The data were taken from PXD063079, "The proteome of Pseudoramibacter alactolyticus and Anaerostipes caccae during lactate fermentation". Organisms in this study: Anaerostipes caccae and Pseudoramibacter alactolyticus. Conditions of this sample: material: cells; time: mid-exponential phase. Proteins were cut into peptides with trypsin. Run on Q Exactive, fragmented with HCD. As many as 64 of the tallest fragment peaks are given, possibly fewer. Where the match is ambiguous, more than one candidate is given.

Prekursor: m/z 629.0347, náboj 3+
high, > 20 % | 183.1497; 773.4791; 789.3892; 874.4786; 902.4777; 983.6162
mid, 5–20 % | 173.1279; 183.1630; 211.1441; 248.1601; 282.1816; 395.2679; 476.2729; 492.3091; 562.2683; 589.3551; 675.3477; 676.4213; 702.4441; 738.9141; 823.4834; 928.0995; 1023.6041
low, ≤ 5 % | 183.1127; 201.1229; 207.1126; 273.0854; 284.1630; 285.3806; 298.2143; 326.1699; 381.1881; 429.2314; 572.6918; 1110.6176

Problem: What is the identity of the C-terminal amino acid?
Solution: Lysine [K].

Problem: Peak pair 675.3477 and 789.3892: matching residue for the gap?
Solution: Gap 114.0415: asparagine (N), residue mass 114.0429.

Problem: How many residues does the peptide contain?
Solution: Peptide length = 16 residues.

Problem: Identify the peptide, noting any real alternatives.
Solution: FREELNIPIAILLDTK (0.99)

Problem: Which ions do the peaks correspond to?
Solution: b6 (789.3892); a7 (874.4786); y9 (983.6162); y7 (773.4791); b7 (902.4777); int IP-CO (183.1497); y9++ (492.3091); y5 (589.3551); y2 (248.1601); y4 (476.2729); int PIA (282.1816); y6 (702.4441); b5 (675.3477); int IP (211.1441); b4 (562.2683); int IPIA (395.2679); int IAI (298.2143)

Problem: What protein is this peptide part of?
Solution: Pyruvate kinase (pyk, B0M9Z8, Anaerostipes caccae), residues 61 to 76.

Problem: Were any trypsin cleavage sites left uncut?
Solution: Yes, 1: after R2.

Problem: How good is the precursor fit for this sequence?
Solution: Theory gives m/z 629.0313; the error is then +5.4 ppm.

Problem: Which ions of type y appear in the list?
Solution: y2, y4, y5, y6, y7 and y9.